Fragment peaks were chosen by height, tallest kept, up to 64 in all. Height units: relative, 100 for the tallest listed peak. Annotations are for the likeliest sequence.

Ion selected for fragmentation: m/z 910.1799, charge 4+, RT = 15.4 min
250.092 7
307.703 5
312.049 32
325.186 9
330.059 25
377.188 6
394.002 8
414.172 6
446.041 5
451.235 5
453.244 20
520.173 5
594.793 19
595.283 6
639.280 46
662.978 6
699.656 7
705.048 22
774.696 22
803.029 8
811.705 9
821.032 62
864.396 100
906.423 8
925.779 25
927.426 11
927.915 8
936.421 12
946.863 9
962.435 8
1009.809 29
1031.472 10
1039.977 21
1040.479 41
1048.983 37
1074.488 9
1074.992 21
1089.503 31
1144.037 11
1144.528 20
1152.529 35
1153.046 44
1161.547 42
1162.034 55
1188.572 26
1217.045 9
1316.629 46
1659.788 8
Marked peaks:
  864.396 b8
  639.280 b6
  1316.629 b12
  1161.547 y21²⁺
  1040.479 y19-NH3²⁺
  1048.983 y19²⁺
  1152.529 y21-H2O²⁺
  1089.503 b10
  1188.572 b11
  774.696 y21³⁺
  1039.977 y19-H2O²⁺
  453.244 QPQV internal
  1144.528 b21-H2O²⁺
  594.793 b11²⁺
  936.421 y17²⁺
  927.426 y17-H2O²⁺
  1217.045 b23-NH3²⁺
  325.186 PQV internal
  927.915 y17-NH3²⁺
  699.656 y19³⁺
  414.172 b4
Best match: (+27.99)-GGDRPQPQPQVQPQPQPEQQGGSGWNRGDRGDR (very low)
Precursor neutral mass: 3636.690 Da

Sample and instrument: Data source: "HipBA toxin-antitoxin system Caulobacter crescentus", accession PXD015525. The sample was taken from Caulobacter vibrioides NA1000. The proteins had been digested by trypsin. Mass spectrometer: Q Exactive. Fragmentation method: HCD.